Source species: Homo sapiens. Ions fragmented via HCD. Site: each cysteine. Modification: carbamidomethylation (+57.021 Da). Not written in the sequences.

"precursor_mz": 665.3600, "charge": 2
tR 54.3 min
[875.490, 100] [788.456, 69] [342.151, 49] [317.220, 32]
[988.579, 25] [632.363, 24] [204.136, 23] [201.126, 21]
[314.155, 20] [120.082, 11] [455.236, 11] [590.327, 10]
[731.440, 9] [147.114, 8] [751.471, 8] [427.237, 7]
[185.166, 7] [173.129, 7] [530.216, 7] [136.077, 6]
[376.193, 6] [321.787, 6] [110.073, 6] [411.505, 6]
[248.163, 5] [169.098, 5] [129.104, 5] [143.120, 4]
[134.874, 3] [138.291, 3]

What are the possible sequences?
(-17.03)-QMVLSGVDTVLGK (prob. 99%)

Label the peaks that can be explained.
y1-H2O at 129.104, y1 at 147.114, LS-CO internal at 173.129, LS internal at 201.126, y2 at 204.136, a3 at 314.155, y3 at 317.220, b3 at 342.151, a4 at 427.237, b4 at 455.236, y6 at 632.363, y7 at 731.440, y8 at 788.456, y9 at 875.490, y10 at 988.579

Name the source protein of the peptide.
Perilipin-3 (PLIN3, O60664), residues 183 to 195.

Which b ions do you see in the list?
b3 and b4.